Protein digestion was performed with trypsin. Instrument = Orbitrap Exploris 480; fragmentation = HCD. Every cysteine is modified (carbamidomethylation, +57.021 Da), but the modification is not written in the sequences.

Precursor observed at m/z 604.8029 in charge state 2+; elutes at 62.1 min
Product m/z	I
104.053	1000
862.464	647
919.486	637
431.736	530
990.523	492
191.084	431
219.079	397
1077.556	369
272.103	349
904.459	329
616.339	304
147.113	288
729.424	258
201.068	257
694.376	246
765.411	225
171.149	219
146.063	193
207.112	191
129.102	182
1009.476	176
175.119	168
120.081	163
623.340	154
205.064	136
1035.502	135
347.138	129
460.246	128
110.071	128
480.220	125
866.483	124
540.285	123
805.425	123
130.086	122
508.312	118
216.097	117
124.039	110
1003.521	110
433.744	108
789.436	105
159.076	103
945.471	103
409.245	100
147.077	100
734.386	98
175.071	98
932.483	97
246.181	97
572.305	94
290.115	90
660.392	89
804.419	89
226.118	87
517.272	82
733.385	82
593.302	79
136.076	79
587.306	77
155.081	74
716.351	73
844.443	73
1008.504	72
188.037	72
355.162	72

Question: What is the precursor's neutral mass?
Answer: The neutral mass is 1207.591 Da, from (m/z − 1.00728) × 2.

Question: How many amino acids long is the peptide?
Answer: A total of 12 residues.

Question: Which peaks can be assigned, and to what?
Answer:
147.113	y1 +K
246.181	y2 +V
409.245	y3 +Y
508.312	y4 +V
623.340	y5 +D
694.376	y6 +A
765.411	y7 +A
862.464	y8 +P
431.736	y8^2+
919.486	y9 +G
460.246	y9^2+
990.523	y10 +A
1077.556	y11 +S
219.079	b2 +MS
290.115	b3 +A
347.138	b4 +G
129.102	y1-H2O
130.086	y1-NH3
201.068	b2-H2O
272.103	b3-H2O
191.084	a2
155.081	int GP
159.076	int SA
216.097	int SAG
226.118	int AGP
355.162	int PAAD
104.053	imm(M)
136.076	imm(Y)

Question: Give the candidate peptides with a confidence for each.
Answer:
1. MSAGPAADVYVK | very strong
Probable second peptide in the scan: SSMDETEALVK [z=2] - b2 175.071, y6 660.392, y7 789.436, y8 904.459, y9 1035.502